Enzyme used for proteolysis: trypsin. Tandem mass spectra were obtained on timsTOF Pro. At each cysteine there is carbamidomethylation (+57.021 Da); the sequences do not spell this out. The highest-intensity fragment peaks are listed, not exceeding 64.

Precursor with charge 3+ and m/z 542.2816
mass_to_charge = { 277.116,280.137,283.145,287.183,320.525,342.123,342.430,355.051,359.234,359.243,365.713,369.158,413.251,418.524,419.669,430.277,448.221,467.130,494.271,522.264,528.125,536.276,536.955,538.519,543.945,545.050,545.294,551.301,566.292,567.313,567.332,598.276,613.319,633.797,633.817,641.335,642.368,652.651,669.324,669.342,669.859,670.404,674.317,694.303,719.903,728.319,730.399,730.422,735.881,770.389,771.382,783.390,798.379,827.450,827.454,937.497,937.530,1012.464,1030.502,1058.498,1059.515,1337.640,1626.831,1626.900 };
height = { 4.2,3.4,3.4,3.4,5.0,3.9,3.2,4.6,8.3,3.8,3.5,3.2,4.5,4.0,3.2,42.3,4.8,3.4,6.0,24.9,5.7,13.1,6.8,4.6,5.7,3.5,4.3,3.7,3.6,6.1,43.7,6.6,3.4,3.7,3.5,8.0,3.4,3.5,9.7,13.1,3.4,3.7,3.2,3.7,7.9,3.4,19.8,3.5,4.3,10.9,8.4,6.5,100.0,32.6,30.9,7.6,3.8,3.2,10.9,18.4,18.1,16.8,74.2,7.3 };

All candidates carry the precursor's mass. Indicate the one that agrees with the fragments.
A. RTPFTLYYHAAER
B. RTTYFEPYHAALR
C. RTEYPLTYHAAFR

Option: B; peptide: RTTYFEPYHAALR.

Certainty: 99%
Annotated peaks: 277.116 is int FE | 359.243 is y3 | 413.251 is y4-NH3 | 430.277 is y4 | 448.221 is b7++ | 494.271 is a4 | 522.264 is b4 | 536.276 is prec-H2O+++ | 567.332 is y5 | 598.276 is b9++ | 633.797 is b10++ | 633.817 is y10++ | 669.324 is b11++ | 669.342 is b5 | 730.399 is y6 | 770.389 is a6 | 798.379 is b6 | 827.454 is y7 | 1030.502 is a8 | 1058.498 is b8 | 1337.640 is b11